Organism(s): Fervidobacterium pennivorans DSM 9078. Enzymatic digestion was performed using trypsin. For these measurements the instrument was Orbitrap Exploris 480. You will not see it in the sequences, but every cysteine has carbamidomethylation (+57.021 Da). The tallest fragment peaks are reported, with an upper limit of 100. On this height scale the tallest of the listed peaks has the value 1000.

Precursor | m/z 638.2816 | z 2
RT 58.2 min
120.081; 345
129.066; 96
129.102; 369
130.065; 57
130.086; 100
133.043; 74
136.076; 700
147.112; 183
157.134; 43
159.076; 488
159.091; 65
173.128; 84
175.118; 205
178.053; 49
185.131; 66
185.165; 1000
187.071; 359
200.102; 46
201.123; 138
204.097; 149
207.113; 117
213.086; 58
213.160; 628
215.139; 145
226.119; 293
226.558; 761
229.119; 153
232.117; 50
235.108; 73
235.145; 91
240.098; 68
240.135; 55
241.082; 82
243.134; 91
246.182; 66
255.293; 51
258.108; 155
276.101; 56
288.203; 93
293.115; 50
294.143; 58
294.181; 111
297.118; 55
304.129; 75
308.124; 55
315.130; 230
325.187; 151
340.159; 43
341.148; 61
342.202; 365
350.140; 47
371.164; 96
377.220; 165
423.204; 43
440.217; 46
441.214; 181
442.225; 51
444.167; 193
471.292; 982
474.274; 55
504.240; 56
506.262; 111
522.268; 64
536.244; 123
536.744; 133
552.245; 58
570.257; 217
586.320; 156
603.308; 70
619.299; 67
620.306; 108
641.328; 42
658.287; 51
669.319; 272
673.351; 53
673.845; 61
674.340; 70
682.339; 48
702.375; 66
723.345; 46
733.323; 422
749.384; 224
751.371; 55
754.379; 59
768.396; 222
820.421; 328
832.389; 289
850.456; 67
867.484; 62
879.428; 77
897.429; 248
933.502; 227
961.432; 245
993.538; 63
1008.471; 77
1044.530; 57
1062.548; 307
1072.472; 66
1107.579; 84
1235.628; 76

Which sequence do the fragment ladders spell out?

The precursor at m/z 638.2816 with charge 2+ has a neutral mass of 1274.549 Da.

Start at 19.018 (water plus a proton) and follow the y series from the C-terminus:
y1 147.112: +128.094 = K
y2 294.181: +147.069 = F
y3 441.214: +147.033 = M(+15.99)
y4 570.257: +129.043 = E
y5 733.323: +163.066 = Y
y6 832.389: +99.066 = V
y7 961.432: +129.043 = E
Gap between the last y ion and the whole peptide (MH+): 314.12 = a gap, perhaps Q + W

b series, read from the N-terminus, starting from a proton (1.007):
b ion 187.071: +186.064 = a gap, perhaps W, or A + D, or E + G
b ion 315.130: +128.059 = Q
b ion 444.167: +129.037 = E

So far the sequence reads [gap 186.064]QEVYEM[Oxidation]FK, with masses in place of the unread parts.

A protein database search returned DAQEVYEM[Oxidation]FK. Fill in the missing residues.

186.064 = DA (calculated 186.064)
Calculated mass 1274.549 Da; observed 1274.549 Da.

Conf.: secure, 99%
Peak identities:
Y immonium	136.08
a2	159.08
y5	733.32
y1-H2O	129.10
b2	187.07
F immonium	120.08
y6	832.39
y5-CH4SO	669.32
y7-CH4SO	897.43
y7	961.43
b3	315.13
y6-CH4SO	768.40
y4	570.26
b4	444.17
y1	147.11
y3	441.21
y3-CH4SO	377.22
y8-NH3(2+)	536.74
y8-H2O(2+)	536.24
y2	294.18
y4-CH4SO	506.26
y1-NH3	130.09
y8-NH3	1072.47
y4-H2O	552.25
b3-H2O	297.12
y3-H2O	423.20
Looks chimeric with: IVELAYDPQVK/2 at m/z 637.85, with b2 213.16, y2 246.18, b3 342.20, y4 471.29, y5 586.32, y6 749.38, y7 820.42, y8 933.50, y9 1062.55